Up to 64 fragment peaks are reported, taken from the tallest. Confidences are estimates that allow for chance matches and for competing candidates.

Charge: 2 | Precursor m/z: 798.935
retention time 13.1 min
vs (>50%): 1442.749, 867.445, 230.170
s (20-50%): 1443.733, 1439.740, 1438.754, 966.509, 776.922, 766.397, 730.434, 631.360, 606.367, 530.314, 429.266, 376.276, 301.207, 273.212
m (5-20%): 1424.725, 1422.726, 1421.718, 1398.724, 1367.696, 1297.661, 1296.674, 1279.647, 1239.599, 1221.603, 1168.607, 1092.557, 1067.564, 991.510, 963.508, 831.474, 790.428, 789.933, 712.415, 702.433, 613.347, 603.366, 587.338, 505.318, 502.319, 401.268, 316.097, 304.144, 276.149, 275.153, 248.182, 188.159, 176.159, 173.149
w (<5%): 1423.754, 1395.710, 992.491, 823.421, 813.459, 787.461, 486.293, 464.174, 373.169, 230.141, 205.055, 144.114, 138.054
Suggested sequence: [TMT6plex]-AQTTVTC[Carbamidomethyl]TEK[TMT6plex]
Assignment confidence: 99%
Molecular formula: C61[13C]8H119N15[15N]2O23S
Monoisotopic mass: 1595.8595 Da
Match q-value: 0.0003
Species: Homo sapiens
Stretches of unproven order: none
Matched peaks:
- tag ion, 230.170
- y5, 867.445
- b4, 631.360
- b2, 429.266
- y1, 376.276
- b1, 301.207
- b5, 730.434
- a1, 273.212
- b3, 530.314
- y6, 966.509
- y3, 606.367
- y4, 766.397
- y7, 1067.564
- y8, 1168.607
- p-NH3^2, 790.428
- b6, 831.474
- y2, 505.318
- y9, 1296.674
- b9, 1221.603
- p-H2O^2, 789.933
- a5, 702.433
- b5-H2O, 712.415
- a2, 401.268
- a4, 603.366
- b7, 991.510
- b4-H2O, 613.347
- a7, 963.508
- a3, 502.319
- b8, 1092.557
- y9-NH3, 1279.647
- b6-H2O, 813.459

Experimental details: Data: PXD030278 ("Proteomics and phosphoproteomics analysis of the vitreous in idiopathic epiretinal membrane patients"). Sample species: Homo sapiens. Experimental condition: material: vitreous humor. Digestion enzyme: trypsin. Acquisition details: instrument Orbitrap Exploris 480, fragmentation HCD.